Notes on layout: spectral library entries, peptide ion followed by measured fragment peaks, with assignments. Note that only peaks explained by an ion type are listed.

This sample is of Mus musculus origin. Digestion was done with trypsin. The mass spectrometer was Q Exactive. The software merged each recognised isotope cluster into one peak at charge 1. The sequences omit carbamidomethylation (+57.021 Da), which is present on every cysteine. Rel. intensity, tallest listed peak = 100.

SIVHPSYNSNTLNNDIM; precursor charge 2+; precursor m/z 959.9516
110.072 6 imm H
150.058 2 y1
173.128 3 a2
201.123 5 b2
245.132 13 y2-H2O
263.143 3 y2
342.177 2 int LNN
343.161 12 int NDI
344.120 100 int NND
360.160 7 y3-H2O
409.253 3 a4
437.251 9 b4
457.204 94 int LNND
474.202 8 y4-H2O
588.245 74 y5-H2O
701.328 54 y6-H2O
784.396 1 b7
898.439 3 b8
985.477 3 b9
1099.514 6 b10
1182.548 13 b11-H2O
1200.563 10 b11
1295.640 3 b12-H2O
1313.647 6 b12
1427.682 2 b13
1639.743 2 b15-NH3
Est. probability: 0.99